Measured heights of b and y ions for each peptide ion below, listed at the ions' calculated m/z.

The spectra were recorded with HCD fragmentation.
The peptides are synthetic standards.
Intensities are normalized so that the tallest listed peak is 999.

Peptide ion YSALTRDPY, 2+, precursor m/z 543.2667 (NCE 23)
mz 182.081 | rel_int 160 | ion y1
mz 251.103 | rel_int 490 | ion b2
mz 279.134 | rel_int 290 | ion y2
mz 322.140 | rel_int 190 | ion b3
mz 382.701 | rel_int 30 | ion y6^2
mz 394.161 | rel_int 60 | ion y3
mz 404.203 | rel_int 20 | ion b7^2
mz 418.219 | rel_int 80 | ion y7^2
mz 435.224 | rel_int 120 | ion b4
mz 452.730 | rel_int 210 | ion b8^2
mz 461.735 | rel_int 70 | ion y8^2
mz 536.271 | rel_int 30 | ion b5
mz 550.262 | rel_int 140 | ion y4
mz 651.310 | rel_int 719 | ion y5
mz 692.373 | rel_int 60 | ion b6
mz 764.394 | rel_int 470 | ion y6
mz 807.400 | rel_int 320 | ion b7
mz 835.431 | rel_int 999 | ion y7
mz 904.452 | rel_int 180 | ion b8
mz 922.463 | rel_int 460 | ion y8

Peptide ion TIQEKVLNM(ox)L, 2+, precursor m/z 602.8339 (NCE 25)
mz 132.102 | rel_int 171 | ion y1
mz 215.139 | rel_int 682 | ion b2
mz 279.137 | rel_int 244 | ion y2
mz 343.198 | rel_int 195 | ion b3
mz 393.180 | rel_int 292 | ion y3
mz 463.769 | rel_int 171 | ion b8^2
mz 472.240 | rel_int 268 | ion b4
mz 495.768 | rel_int 366 | ion y8^2
mz 537.287 | rel_int 366 | ion b9^2
mz 699.404 | rel_int 195 | ion b6
mz 812.488 | rel_int 268 | ion b7
mz 862.470 | rel_int 341 | ion y7
mz 926.531 | rel_int 195 | ion b8
mz 990.529 | rel_int 999 | ion y8

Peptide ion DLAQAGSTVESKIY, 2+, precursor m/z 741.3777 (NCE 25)
mz 182.081 | rel_int 290 | ion y1
mz 229.118 | rel_int 829 | ion b2
mz 295.165 | rel_int 400 | ion y2
mz 300.155 | rel_int 639 | ion b3
mz 423.260 | rel_int 220 | ion y3
mz 428.214 | rel_int 519 | ion b4
mz 492.256 | rel_int 50 | ion y9^2
mz 499.251 | rel_int 709 | ion b5
mz 510.292 | rel_int 440 | ion y4
mz 527.774 | rel_int 20 | ion y10^2
mz 556.273 | rel_int 150 | ion b6
mz 591.804 | rel_int 280 | ion y11^2
mz 594.299 | rel_int 519 | ion b12^2
mz 627.322 | rel_int 230 | ion y12^2
mz 639.335 | rel_int 370 | ion y5
mz 643.305 | rel_int 150 | ion b7
mz 650.841 | rel_int 190 | ion b13^2
mz 683.864 | rel_int 20 | ion y13^2
mz 738.403 | rel_int 190 | ion y6
mz 744.352 | rel_int 100 | ion b8
mz 839.451 | rel_int 170 | ion y7
mz 843.421 | rel_int 120 | ion b9
mz 926.483 | rel_int 210 | ion y8
mz 972.463 | rel_int 220 | ion b10
mz 983.504 | rel_int 999 | ion y9
mz 1054.542 | rel_int 819 | ion y10
mz 1059.495 | rel_int 170 | ion b11
mz 1182.600 | rel_int 190 | ion y11
mz 1187.590 | rel_int 270 | ion b12
mz 1253.637 | rel_int 120 | ion y12
mz 1300.674 | rel_int 110 | ion b13

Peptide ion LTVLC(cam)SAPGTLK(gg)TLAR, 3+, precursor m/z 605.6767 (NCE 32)
mz 175.119 | rel_int 80 | ion y1
mz 215.139 | rel_int 250 | ion b2
mz 246.156 | rel_int 60 | ion y2
mz 314.207 | rel_int 70 | ion b3
mz 359.240 | rel_int 30 | ion y3
mz 408.259 | rel_int 20 | ion y6^2
mz 427.292 | rel_int 30 | ion b4
mz 460.288 | rel_int 200 | ion y4
mz 487.293 | rel_int 20 | ion y8^2
mz 535.819 | rel_int 849 | ion y9^2
mz 571.338 | rel_int 150 | ion y10^2
mz 614.854 | rel_int 30 | ion y11^2
mz 694.869 | rel_int 120 | ion y12^2
mz 702.426 | rel_int 230 | ion y5
mz 751.411 | rel_int 100 | ion y13^2
mz 815.510 | rel_int 130 | ion y6
mz 916.557 | rel_int 60 | ion y7
mz 973.579 | rel_int 150 | ion y8
mz 1070.632 | rel_int 999 | ion y9
mz 1141.669 | rel_int 120 | ion y10
mz 1228.701 | rel_int 150 | ion y11
mz 1388.731 | rel_int 50 | ion y12

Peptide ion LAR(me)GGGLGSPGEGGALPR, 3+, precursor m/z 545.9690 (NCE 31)
mz 175.119 | rel_int 30 | ion y1
mz 272.172 | rel_int 150 | ion y2
mz 348.711 | rel_int 10 | ion b8^2
mz 355.245 | rel_int 20 | ion b3
mz 385.256 | rel_int 90 | ion y3
mz 392.227 | rel_int 30 | ion b9^2
mz 427.230 | rel_int 999 | ion y9^2
mz 440.754 | rel_int 10 | ion b10^2
mz 456.293 | rel_int 60 | ion y4
mz 469.264 | rel_int 30 | ion b11^2
mz 470.746 | rel_int 50 | ion y10^2
mz 513.314 | rel_int 210 | ion y5
mz 526.310 | rel_int 60 | ion b6
mz 570.336 | rel_int 839 | ion y6
mz 639.394 | rel_int 160 | ion b7
mz 696.415 | rel_int 270 | ion b8
mz 699.378 | rel_int 260 | ion y7
mz 756.400 | rel_int 679 | ion y8
mz 783.447 | rel_int 929 | ion b9
mz 853.453 | rel_int 440 | ion y9
mz 937.521 | rel_int 60 | ion b11
mz 940.485 | rel_int 10 | ion y10

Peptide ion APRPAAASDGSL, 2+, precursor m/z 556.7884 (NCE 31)
mz 132.102 | rel_int 509 | ion y1
mz 169.097 | rel_int 40 | ion b2
mz 219.134 | rel_int 480 | ion y2
mz 276.155 | rel_int 70 | ion y3
mz 282.666 | rel_int 50 | ion b6^2
mz 318.185 | rel_int 120 | ion b7^2
mz 325.198 | rel_int 220 | ion b3
mz 361.701 | rel_int 100 | ion b8^2
mz 391.182 | rel_int 30 | ion y4
mz 419.214 | rel_int 250 | ion b9^2
mz 422.251 | rel_int 20 | ion b4
mz 447.725 | rel_int 350 | ion b10^2
mz 478.214 | rel_int 40 | ion y5
mz 491.241 | rel_int 140 | ion b11^2
mz 493.288 | rel_int 180 | ion b5
mz 521.270 | rel_int 10 | ion y11^2
mz 549.251 | rel_int 20 | ion y6
mz 564.325 | rel_int 609 | ion b6
mz 635.362 | rel_int 859 | ion b7
mz 722.394 | rel_int 500 | ion b8
mz 788.378 | rel_int 30 | ion y9
mz 837.421 | rel_int 859 | ion b9
mz 894.443 | rel_int 999 | ion b10
mz 944.480 | rel_int 20 | ion y10
mz 981.475 | rel_int 559 | ion b11